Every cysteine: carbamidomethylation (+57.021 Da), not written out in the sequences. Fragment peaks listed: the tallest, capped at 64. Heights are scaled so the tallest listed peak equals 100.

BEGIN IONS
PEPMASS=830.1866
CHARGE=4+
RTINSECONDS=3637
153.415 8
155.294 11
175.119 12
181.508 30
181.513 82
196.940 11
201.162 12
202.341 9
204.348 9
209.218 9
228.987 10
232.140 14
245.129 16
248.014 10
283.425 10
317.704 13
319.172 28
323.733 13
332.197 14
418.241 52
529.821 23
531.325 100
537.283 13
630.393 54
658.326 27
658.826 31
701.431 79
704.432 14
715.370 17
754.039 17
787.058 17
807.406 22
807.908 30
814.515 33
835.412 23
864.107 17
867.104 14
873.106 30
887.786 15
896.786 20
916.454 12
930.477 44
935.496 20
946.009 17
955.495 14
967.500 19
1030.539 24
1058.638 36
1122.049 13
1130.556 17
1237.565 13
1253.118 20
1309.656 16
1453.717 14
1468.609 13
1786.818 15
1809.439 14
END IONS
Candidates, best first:
#1 [Gln->pyro-Glu]-QIAHFLLEHGADINATDKSGASPFLAVLVSGR (90%)
Modifications: cyclisation to pyroglutamate on the N-terminus; Monoisotopic mass: 3316.7204 Da; Mass error: -0.9 ppm; Bond coverage: 12 of 31; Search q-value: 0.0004; Source protein: Flagellar associated protein (CHLRE_14g614850v5, A0A2K3CXH6); Species: Chlamydomonas reinhardtii; Measured neutral mass: 3316.717 Da; Residues whose order the peaks leave open: Q1-E8, H9-D12, I13-A15, T16-S22, P23-F24
Identified fragments: 531.325 y5, 701.431 y7, 630.393 y6, 418.241 y4, 1058.638 y10, 814.515 y8, 658.826 b12++ isotope, 873.106 b25+++, 807.908 b15++ isotope, 319.172 y3, 658.326 b12++, 529.821 y10++, 835.412 b24+++, 807.406 b15++, 896.786 b26+++, 935.496 b8, 967.500 b28+++, 754.039 b22+++, 1130.556 b22++, 245.129 PF internal, 232.140 y2, 332.197 FLA internal, 1122.049 b22-NH3++, 175.119 y1

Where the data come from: In terms of species, the sample is from Chlamydomonas reinhardtii. Experimental condition: strain: CC-4422 (dhc1b-3, mt+); genotype: dhc1b-3 temperature-sensitive dynein-2 heavy chain mutant; material: cilia; treatment: 34 °C for 10 hours, in situ DSSO cross-linking; medium: Tris-acetate-phosphate (TAP); extract: DSSO cross-linked peptides, size exclusion chromatography fraction; fraction: SEC A4. The enzyme used for digestion was trypsin. Analysis was carried out on Orbitrap Eclipse.